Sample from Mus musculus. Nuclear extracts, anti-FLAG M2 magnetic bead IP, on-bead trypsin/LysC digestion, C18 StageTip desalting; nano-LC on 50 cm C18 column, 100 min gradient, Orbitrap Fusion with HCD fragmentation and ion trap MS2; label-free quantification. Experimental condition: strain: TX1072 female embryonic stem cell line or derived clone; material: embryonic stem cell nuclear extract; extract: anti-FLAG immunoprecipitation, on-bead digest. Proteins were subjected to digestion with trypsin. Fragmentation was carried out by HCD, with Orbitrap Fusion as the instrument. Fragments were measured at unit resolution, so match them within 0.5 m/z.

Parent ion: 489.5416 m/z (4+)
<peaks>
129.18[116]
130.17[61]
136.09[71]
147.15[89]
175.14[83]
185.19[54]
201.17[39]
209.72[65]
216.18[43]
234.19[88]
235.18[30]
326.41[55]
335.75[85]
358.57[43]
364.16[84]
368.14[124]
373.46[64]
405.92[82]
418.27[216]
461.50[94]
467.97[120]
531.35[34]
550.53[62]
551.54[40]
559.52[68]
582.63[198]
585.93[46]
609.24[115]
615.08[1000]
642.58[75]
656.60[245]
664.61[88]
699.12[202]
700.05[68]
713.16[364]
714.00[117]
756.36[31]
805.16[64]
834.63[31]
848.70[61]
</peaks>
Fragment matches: y1 +K = 147.15, y2 +S = 234.19, y4 +PS = 418.27, y4++ = 209.72, y5 +I = 531.35, y16+++ = 582.63, y17+++ +P = 615.08, b10++ = 559.52, b11+++ +P = 405.92, b12++ +P = 656.60, b13++ +L = 713.16, y1-H2O = 129.18, y2-H2O = 216.18, y11-H2O++ = 585.93, b10-H2O++ = 550.53
Proposed peptide: LPTTRPTRPPPPLIPSSK [99%]
Monoisotopic mass: 1954.1364 Da | Precursor error: +0.5 ppm | Bond coverage: 9 of 17 | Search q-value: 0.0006 | From protein: Nuclear receptor corepressor 1 (Ncor1, Q60974) | Position in protein: 1036-1053 | Species: Mus musculus | Observed mass: 1954.137 Da | Order not shown by the fragments: T3-P10, P15-S16